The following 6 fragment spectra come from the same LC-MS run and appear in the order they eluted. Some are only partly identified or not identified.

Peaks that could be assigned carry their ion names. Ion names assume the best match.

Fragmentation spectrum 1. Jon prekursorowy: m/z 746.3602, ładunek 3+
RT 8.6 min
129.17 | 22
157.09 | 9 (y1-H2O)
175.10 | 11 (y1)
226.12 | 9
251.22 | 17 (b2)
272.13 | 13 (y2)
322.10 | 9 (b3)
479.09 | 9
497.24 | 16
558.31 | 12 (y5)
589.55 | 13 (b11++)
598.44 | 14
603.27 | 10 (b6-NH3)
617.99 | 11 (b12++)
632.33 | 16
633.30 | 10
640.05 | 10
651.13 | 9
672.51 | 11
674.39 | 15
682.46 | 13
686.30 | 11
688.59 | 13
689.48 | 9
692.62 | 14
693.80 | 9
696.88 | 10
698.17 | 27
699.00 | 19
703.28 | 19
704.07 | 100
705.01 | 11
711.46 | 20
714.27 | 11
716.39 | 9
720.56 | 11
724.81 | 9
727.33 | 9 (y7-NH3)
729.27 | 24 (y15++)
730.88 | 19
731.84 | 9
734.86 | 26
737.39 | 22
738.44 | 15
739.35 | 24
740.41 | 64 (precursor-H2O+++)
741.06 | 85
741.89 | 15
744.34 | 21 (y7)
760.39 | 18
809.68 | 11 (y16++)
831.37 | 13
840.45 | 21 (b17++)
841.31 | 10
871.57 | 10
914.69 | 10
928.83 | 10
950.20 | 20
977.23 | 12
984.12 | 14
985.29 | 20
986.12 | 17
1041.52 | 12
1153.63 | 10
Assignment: (ac)-AHAAARC(cam)PSGRGSGDGETGKPR (prob. 0.98)
Bond coverage: 10 of 21
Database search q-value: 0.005
Observed mass: 2236.059 Da

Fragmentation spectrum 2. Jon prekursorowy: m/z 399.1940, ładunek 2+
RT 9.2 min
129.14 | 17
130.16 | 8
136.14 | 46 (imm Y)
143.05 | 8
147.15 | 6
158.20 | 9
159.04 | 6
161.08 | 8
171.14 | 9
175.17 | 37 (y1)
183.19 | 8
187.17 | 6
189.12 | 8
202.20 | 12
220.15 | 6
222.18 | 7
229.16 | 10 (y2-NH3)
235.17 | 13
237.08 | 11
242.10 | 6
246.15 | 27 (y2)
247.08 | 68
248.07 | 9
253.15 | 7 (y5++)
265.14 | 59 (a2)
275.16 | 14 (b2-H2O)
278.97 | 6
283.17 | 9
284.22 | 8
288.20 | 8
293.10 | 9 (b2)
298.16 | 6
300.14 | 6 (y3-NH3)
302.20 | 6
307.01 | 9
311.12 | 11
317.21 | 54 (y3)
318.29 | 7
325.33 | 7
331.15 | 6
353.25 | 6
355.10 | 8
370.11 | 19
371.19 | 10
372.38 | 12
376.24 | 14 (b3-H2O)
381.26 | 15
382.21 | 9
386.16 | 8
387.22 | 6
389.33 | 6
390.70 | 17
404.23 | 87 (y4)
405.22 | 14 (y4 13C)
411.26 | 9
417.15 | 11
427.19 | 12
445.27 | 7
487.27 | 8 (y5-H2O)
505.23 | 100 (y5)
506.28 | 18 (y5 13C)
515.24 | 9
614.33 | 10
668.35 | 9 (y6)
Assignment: EYTSAAR (prob. 0.95)
Bond coverage: 6 of 6
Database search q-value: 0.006
Observed mass: 796.373 Da

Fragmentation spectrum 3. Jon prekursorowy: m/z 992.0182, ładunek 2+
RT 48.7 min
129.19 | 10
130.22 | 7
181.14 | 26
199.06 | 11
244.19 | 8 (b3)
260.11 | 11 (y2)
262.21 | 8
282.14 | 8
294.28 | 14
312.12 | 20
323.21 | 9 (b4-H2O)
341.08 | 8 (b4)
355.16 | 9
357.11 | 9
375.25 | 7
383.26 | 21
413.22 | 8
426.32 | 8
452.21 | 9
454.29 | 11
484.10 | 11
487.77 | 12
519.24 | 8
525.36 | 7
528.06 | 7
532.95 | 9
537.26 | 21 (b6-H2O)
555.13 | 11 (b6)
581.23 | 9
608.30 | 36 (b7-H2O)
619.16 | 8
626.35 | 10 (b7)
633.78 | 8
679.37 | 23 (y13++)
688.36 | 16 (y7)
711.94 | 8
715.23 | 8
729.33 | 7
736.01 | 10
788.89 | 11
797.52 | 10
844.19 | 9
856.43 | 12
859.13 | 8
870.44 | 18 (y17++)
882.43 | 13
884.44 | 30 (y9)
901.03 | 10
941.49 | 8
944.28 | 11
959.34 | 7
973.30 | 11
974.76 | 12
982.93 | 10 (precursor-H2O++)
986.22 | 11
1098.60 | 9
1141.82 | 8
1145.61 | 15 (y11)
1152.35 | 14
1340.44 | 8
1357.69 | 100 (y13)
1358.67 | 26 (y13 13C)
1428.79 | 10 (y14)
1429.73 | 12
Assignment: AATPTLAPDC(cam)TPVNAATALK (prob. 0.90)
Bond coverage: 8 of 19
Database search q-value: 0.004
Observed mass: 1982.022 Da

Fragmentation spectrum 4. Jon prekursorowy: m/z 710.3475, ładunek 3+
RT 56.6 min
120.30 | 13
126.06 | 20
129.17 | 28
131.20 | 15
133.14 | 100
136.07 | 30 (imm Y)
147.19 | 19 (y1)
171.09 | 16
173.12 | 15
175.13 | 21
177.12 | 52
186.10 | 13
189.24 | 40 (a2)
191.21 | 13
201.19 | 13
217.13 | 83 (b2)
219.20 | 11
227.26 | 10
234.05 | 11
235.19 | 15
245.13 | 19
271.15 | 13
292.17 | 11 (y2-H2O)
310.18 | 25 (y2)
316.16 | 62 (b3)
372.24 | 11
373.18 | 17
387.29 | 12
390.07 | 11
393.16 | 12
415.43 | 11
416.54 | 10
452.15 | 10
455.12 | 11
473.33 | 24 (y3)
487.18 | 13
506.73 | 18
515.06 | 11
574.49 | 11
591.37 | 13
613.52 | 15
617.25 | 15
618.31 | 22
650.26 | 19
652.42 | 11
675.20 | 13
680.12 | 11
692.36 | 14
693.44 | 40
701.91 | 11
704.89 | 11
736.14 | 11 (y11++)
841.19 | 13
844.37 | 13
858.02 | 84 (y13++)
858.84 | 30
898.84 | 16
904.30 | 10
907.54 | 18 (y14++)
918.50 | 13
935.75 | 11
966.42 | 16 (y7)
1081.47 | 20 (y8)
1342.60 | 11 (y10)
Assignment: SEVVPFKNFDTQYTYYK (prob. 0.99)
Bond coverage: 10 of 16
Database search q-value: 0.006
Observed mass: 2128.021 Da

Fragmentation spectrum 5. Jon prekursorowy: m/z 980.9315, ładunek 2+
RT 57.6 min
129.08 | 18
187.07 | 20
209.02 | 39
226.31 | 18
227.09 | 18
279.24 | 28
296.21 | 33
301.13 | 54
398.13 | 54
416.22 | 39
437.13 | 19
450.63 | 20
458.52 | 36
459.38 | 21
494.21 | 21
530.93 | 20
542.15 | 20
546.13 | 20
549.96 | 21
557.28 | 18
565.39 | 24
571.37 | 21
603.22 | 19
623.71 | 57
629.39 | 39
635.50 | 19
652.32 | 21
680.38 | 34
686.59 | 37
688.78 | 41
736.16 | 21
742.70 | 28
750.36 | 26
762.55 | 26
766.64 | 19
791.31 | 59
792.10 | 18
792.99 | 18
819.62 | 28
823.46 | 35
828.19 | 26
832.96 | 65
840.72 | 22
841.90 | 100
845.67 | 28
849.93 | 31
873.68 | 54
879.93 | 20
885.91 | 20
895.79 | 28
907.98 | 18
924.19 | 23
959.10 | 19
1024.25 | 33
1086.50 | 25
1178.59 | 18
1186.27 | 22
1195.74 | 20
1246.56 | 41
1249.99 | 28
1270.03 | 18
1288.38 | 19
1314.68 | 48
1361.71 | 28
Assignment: not identified
Observed mass: 1959.848 Da

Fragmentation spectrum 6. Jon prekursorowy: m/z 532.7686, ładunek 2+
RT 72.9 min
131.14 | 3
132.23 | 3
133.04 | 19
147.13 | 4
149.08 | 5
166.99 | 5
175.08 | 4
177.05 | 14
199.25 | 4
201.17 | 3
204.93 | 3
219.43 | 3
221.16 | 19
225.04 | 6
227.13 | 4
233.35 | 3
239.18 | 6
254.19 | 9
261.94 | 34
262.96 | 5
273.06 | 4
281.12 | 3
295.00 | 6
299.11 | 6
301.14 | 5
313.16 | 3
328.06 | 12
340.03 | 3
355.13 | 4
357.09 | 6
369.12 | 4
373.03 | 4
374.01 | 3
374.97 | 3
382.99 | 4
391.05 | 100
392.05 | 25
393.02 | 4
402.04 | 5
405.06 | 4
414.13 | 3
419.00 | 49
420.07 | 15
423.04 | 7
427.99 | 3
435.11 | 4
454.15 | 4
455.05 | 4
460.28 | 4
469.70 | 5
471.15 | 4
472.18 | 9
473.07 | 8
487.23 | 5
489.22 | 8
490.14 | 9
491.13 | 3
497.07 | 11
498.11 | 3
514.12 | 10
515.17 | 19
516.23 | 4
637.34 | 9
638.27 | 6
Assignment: no reliable match
Observed mass: 1063.523 Da

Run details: The sample originates from Sus scrofa domesticus. The study asks which proteins in seminal plasma extracellular vesicles relate to sperm motility in boars. Eight Duroc boars were split into high and low sperm motility groups (four each), and vesicle proteomes were compared by label-free LC-MS/MS alongside whole-transcriptome sequencing. The proteins had been digested by trypsin. Ion dissociation was performed by HCD. MS2 resolution: low (0.5 m/z tolerance).